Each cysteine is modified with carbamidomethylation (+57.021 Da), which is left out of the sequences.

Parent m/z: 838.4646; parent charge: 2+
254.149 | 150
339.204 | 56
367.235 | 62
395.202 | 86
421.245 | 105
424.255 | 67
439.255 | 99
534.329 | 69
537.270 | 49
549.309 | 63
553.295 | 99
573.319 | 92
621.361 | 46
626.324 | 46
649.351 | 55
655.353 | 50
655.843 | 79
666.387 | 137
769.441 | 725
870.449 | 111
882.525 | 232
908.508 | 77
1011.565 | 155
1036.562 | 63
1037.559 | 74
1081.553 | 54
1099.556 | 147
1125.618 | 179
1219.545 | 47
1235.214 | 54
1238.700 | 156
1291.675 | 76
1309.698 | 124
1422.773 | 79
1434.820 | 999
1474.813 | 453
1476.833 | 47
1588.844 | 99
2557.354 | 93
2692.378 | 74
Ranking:
1. (+26)-INLPIQTYSALNFR, low, 40%
2. none of these, low, 60%
Peak annotations: b2 = 254.149, y9 = 1099.556, y11 = 1309.698, y7 = 870.449, y12 = 1422.773, y11-H2O = 1291.675, y4 = 549.309, b3 = 367.235, y9-H2O = 1081.553, y11^2+ = 655.353

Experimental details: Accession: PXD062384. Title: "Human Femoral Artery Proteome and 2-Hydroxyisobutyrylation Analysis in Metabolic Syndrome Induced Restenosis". The biological source of the sample is Homo sapiens. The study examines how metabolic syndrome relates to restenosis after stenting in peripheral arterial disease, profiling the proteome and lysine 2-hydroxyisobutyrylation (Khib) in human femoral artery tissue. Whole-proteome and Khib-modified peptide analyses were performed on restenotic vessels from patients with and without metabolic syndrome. Digestion enzyme: trypsin. Data were collected on timsTOF Pro. Fragment m/z values are singly charged equivalents where a charge could be assigned, and as recorded otherwise.